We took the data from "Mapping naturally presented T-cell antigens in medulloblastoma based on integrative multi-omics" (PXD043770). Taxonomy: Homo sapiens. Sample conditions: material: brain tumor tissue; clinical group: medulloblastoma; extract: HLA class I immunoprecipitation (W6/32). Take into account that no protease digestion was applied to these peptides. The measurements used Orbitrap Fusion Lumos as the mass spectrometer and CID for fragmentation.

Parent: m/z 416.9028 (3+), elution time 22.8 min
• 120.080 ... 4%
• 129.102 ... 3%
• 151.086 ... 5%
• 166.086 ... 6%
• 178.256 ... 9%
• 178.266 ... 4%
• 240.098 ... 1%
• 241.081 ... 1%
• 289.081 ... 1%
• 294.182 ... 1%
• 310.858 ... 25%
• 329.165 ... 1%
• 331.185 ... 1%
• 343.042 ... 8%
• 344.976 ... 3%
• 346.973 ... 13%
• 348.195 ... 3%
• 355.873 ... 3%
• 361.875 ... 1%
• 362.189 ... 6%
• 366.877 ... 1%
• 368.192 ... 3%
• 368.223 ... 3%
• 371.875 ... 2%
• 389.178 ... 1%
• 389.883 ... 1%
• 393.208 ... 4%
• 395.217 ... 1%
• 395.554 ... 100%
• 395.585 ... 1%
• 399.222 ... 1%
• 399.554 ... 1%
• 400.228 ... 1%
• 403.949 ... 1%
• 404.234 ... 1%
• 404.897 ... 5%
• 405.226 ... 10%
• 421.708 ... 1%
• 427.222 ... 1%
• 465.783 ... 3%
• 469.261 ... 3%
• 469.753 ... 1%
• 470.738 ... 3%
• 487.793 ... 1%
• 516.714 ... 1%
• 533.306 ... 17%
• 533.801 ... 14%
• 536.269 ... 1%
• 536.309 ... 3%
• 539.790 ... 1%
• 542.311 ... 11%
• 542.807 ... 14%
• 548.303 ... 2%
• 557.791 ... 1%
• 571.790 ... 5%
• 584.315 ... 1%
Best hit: QEQKAKLEKF
Certainty: very likely
Other candidates: none
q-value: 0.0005 | Protein: Vacuolar protein sorting-associated protein 37C (VPS37C, A5D8V6) | Location: 82-91 | Order taken from the database: Q1-K4, A5-K6, L7-E8
Ion assignments:
- immonium F, 120.080
- y1+, 166.086
- b2-H2O+, 240.098
- b2-NH3+, 241.081
- y2+, 294.182
- b6-H2O++, 348.195
- y6++, 368.223
- b7-NH3++, 405.226
- b8-H2O++, 469.261
- b8-NH3++, 469.753
- y8-NH3++, 487.793
- b9-H2O++, 533.306
- b9-NH3++, 533.801
- y4+, 536.309
- b9++, 542.311